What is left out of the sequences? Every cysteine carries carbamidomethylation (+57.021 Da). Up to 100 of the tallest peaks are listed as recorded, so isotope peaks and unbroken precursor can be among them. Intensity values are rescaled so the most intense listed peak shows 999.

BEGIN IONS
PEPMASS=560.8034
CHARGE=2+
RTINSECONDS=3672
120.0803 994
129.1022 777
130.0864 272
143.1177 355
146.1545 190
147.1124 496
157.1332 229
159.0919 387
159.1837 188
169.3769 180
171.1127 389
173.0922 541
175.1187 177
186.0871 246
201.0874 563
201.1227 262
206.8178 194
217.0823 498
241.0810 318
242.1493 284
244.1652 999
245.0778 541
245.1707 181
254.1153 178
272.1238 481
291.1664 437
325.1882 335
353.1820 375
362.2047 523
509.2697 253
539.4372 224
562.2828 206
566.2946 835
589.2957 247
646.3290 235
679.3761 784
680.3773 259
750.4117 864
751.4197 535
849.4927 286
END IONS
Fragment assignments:
147.11: y1 +K
291.17: y3 +GS
362.20: y4 +A
509.27: y5 +F
566.29: y6 +G
679.38: y7 +L
750.41: y8 +A
849.49: y9 +V
201.09: b2 +EA
272.12: b3 +A
129.10: y1-H2O
130.09: y1-NH3
254.12: b3-H2O
353.18: b4-H2O
173.09: a2
143.12: int. AV-CO
171.11: int. AV
242.15: int. AAV
120.08: imm F
680.38: y7 isotope
751.42: y8 isotope
Proposed peptides: {"EAAVALGFAGSK": 0.99}
Modifications: none; Elemental formula: C50H81N13O16; Mass error: -0.2 ppm; Intensity explained: 64%; Cleavages seen: 9 of 11; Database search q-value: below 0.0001; Protein match: N-acetyltransferase domain-containing protein (Rmet_3368, Q1LHY6); Neutral mass: 1119.592 Da; Order not fixed by the main ion series: E1-A2, G10-S11

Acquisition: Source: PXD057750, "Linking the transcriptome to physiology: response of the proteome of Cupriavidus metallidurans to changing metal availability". The sample originates from Cupriavidus metallidurans CH34. Proteins were digested with trypsin. Fragmentation was carried out by HCD, with Orbitrap Exploris 480 as the instrument.